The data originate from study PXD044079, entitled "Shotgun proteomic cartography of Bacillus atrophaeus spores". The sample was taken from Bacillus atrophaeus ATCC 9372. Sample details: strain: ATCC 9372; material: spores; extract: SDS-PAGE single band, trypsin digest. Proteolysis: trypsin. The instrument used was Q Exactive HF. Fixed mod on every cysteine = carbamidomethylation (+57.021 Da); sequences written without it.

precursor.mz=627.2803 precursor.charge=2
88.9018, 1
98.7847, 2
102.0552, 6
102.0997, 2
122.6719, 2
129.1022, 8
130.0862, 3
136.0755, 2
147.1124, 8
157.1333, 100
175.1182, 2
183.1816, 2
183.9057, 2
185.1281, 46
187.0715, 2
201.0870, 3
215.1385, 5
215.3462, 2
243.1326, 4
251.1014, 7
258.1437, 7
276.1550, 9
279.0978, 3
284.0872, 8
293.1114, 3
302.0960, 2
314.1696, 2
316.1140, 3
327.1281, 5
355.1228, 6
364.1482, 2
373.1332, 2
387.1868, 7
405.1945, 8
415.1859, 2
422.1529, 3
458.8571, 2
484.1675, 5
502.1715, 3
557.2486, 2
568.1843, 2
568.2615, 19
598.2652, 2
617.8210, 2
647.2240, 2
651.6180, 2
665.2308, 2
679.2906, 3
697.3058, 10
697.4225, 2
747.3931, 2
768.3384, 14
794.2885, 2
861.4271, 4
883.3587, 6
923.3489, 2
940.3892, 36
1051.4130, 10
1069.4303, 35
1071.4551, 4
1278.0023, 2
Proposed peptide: ALEGDAEYEEK
Assignment confidence: very high, 99%
PTMs: none | Chemical formula: C53H80N12O23 | Theoretical neutral mass: 1252.5459 Da | Backbone bonds with an ion: 9 of 10 | Protein match: Elongation factor Tu (tuf, A0ABN3ZL50) | Residues: 179-189 | Residues the ladder does not order: A1-L2
Fragment annotation: 102.0552 is imm. E; 129.1022 is y1-H2O; 130.0862 is y1-NH3; 136.0755 is imm. Y; 147.1124 is y1; 157.1333 is a2; 185.1281 is b2; 187.0715 is int EG; 201.0870 is int AE; 215.1385 is int LE-CO; 243.1326 is int LE; 258.1437 is y2-H2O; 276.1550 is y2; 284.0872 is int EGD-H2O; 293.1114 is int EY; 302.0960 is int EGD; 314.1696 is b3; 316.1140 is int DAE; 364.1482 is int AEY; 373.1332 is int EGDA; 387.1868 is y3-H2O; 405.1945 is y3; 422.1529 is int EYE; 557.2486 is b6; 568.2615 is y4; 679.2906 is y5-H2O; 697.3058 is y5; 768.3384 is y6; 883.3587 is y7; 923.3489 is y8-NH3; 940.3892 is y8; 1051.4130 is y9-H2O; 1069.4303 is y9